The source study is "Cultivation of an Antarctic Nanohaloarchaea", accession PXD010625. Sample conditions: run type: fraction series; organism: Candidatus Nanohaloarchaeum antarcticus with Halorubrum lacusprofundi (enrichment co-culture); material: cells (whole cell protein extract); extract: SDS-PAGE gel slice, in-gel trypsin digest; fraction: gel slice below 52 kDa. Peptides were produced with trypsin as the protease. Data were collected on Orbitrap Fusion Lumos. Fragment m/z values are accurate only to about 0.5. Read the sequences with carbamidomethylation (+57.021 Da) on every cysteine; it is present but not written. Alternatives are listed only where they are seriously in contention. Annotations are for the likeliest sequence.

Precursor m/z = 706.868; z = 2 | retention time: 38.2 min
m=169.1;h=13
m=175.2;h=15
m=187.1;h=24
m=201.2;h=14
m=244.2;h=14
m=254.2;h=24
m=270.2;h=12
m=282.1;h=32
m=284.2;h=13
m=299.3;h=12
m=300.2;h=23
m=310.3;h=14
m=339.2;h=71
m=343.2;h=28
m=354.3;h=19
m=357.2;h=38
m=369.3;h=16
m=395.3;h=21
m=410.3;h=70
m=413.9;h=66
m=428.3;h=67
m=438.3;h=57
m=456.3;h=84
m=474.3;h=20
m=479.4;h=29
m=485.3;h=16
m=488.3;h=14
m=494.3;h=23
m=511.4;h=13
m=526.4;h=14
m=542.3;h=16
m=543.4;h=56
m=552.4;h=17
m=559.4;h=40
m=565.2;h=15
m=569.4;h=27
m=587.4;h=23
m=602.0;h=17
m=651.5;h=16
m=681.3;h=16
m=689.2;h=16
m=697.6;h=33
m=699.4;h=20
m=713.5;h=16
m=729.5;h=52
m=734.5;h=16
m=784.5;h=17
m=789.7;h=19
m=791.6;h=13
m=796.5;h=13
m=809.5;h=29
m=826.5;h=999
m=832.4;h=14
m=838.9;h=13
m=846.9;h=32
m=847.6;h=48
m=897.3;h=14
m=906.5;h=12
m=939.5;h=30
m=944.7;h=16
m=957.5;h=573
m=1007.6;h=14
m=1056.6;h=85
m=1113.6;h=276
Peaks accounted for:
mz,ion
826.5,y7
957.5,y8
1113.6,y10
1056.6,y9
456.3,b5 or y4
339.2,b4-18
428.3,a5
413.9,y7^2+
543.4,y5
729.5,y6
559.4,a6
357.2,b4
282.1,b3-18
479.4,y8^2+
809.5,y7-17
569.4,b6-18
187.1,b2
587.4,b6
300.2,b3
Shortlist:
1. EGIGVMPWSPLAR - very strong
Modifications: none | Chemical formula: C64H101N17O17S | Calculated mass: 1411.7282 Da | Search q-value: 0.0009 | Measured neutral mass: 1411.721 Da